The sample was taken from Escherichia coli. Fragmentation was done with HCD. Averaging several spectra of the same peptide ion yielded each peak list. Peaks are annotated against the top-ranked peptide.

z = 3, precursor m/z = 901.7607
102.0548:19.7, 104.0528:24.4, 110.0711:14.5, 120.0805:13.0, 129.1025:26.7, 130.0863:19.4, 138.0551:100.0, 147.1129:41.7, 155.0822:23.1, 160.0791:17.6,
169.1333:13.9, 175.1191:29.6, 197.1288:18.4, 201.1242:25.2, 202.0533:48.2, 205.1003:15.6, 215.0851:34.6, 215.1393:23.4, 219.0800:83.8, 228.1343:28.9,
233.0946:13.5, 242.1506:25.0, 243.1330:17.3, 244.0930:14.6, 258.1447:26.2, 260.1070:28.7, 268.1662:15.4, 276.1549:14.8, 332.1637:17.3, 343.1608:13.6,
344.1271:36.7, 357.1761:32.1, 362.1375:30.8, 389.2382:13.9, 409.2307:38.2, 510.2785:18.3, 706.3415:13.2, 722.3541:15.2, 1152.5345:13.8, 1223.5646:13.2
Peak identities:
ion	m/z
y1	175.1191
y3	409.2307
y4	510.2785
b2	233.0946
b3	362.1375
y6-CH4SO	722.3541
y10-CH4SO	1152.5345
y11-CH4SO	1223.5646
b2-H2O	215.0851
b3-H2O	344.1271
a2	205.1003
immonium E	102.0548
immonium M	104.0528
immonium H	110.0711
Rank 1: MTEIMQLLN[+0.9840]LDLADDSLM[+15.9949]ETPHR
How sure: 0.40
Also possible: MTEIM[+15.9949]QLLN[+0.9840]LDLADDSLMETPHR, probability 0.20; something else, probability 0.40
Too few site-determining ions to place the modification firmly.